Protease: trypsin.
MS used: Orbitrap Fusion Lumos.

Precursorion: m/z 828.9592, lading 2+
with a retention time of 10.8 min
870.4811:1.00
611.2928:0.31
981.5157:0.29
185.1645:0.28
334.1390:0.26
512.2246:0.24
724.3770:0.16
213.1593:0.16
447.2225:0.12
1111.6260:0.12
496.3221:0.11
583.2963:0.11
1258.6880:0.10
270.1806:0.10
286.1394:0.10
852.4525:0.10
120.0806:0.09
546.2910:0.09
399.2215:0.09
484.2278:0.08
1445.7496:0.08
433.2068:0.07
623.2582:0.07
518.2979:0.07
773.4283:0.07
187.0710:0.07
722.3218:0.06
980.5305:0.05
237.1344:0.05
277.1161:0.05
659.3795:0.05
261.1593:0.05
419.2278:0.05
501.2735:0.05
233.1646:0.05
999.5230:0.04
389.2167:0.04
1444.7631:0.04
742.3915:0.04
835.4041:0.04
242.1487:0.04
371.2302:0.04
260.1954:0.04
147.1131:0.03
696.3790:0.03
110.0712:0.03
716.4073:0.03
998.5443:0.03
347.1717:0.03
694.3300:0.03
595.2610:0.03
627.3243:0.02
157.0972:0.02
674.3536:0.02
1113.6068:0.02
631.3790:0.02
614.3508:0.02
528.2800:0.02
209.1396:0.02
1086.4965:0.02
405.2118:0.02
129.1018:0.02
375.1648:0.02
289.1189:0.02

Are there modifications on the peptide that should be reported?
No, none.

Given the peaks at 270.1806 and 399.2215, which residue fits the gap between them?
The observed gap, 129.0409, agrees with the residue mass of glutamate (E), 129.0426.

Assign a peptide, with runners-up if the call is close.
IVGEFLQPGGYHVLK
Confidence: secure

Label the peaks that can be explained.
imm. H = 110.0712 | imm. F = 120.0806 | y_1-H2O+ = 129.1018 | y_1+ = 147.1131 | VG internal = 157.0972 | a_2+ = 185.1645 | GE internal = 187.0710 | HV-CO internal = 209.1396 | b_2+ = 213.1593 | FL-CO internal = 233.1646 | HV internal = 237.1344 | LQ internal = 242.1487 | y_2+ = 260.1954 | FL internal = 261.1593 | b_3+ = 270.1806 | EF internal = 277.1161 | VGE internal = 286.1394 | GEF internal = 334.1390 | a_4+ = 371.2302 | PGGY internal = 375.1648 | FLQ internal = 389.2167 | b_4+ = 399.2215 | VGEF internal = 433.2068 | GEFL internal = 447.2225 | y_4+ = 496.3221 | PGGYH internal = 512.2246 | a_5+ = 518.2979 | b_5-H2O+ = 528.2800 | b_5+ = 546.2910 | PGGYHV internal = 611.2928 | a_6+ = 631.3790 | b_6+ = 659.3795 | y_6+ = 716.4073 | y_7+ = 773.4283 | y_8+ = 870.4811 | b_10-H2O+ = 980.5305 | b_10-NH3+ = 981.5157 | y_10+ = 1111.6260 | y_11+ = 1258.6880 | y_13+ = 1444.7631

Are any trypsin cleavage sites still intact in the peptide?
Zero missed sites.